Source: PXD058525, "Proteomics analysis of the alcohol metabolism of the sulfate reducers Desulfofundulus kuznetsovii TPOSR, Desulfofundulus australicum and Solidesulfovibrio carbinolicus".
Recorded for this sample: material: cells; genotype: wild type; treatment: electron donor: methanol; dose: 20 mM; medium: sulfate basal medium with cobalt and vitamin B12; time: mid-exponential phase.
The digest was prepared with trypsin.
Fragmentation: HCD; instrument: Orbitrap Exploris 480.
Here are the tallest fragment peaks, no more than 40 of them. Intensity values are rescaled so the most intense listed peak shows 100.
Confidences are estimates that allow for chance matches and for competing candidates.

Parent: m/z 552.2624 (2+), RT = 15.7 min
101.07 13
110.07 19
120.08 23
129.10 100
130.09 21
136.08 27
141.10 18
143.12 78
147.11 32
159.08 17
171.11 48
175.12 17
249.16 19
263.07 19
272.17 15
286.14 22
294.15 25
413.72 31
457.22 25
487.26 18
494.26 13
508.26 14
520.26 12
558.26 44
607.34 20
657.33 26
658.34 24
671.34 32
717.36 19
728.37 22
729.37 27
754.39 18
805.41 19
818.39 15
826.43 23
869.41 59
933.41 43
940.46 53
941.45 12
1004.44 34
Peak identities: 129.10 -> y1-H2O; 130.09 -> y1-NH3; 136.08 -> Y immonium; 143.12 -> a2; 147.11 -> y1; 171.11 -> b2; 286.14 -> b3; 294.15 -> y2; 457.22 -> y3; 494.26 -> y4-CH4SO; 520.26 -> precursor-CH4SO++; 558.26 -> y4; 607.34 -> y5-CH4SO; 671.34 -> y5; 754.39 -> y6-CH4SO; 818.39 -> y6; 869.41 -> y7-CH4SO; 933.41 -> y7; 1004.44 -> y8
Top hit: VADM(ox)LTYM(ox)K
P(correct): 99%
Calculated mass: 1102.5039 Da; Error: +5.8 ppm; Matched intensity: 60%; Protein match: MBL fold metallo-hydrolase (C3Y92_04040, A0A4P6HJ40); Observed mass: 1102.510 Da